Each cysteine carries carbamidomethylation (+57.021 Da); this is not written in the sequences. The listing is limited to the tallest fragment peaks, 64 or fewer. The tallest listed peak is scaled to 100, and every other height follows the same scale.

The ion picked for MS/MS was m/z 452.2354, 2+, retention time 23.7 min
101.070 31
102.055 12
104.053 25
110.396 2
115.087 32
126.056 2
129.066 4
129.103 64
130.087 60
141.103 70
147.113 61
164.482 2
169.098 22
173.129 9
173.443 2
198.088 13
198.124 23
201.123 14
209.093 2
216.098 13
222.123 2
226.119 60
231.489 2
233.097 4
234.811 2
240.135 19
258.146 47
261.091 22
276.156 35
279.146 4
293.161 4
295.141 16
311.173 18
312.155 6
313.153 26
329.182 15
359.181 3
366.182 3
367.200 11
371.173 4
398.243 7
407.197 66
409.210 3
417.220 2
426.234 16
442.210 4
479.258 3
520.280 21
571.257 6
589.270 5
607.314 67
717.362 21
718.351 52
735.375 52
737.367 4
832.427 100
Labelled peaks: 101.070 Imm-Q | 102.055 Imm-E | 104.053 Imm-M | 129.103 y1-H2O | 130.087 y1-NH3 | 141.103 a2 | 147.113 y1 | 169.098 b2 | 173.129 internal SI-CO | 198.088 internal QS-H2O | 198.124 internal PQ-CO | 201.123 internal SI | 216.098 internal QS | 226.119 internal PQ | 233.097 internal ME-CO | 258.146 y2-H2O | 261.091 internal ME | 276.156 y2 | 279.146 b3-H2O | 295.141 internal PQS-H2O | 311.173 internal QSI-H2O | 313.153 internal PQS | 329.182 internal QSI | 359.181 y6-H2O^2 | 366.182 b4-H2O | 407.197 y3 | 426.234 internal PQSI | 479.258 b5-H2O | 520.280 y4 | 607.314 y5 | 717.362 y6-H2O | 718.351 y6-NH3 | 735.375 y6 | 832.427 y7
Putative IDs:
* APQSIMEK (99%)
Elemental formula: C38H66N10O13S
Calculated monoisotopic mass: 902.4532 Da
Precursor error: +3.4 ppm
Matched intensity: 89%
Precursor neutral mass: 902.456 Da
Order taken from the database: none

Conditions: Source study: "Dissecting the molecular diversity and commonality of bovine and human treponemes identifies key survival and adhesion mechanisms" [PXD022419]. Sample conditions: material: cell pellet. Protein digestion was performed with trypsin. Mass spectrometer used: Q Exactive.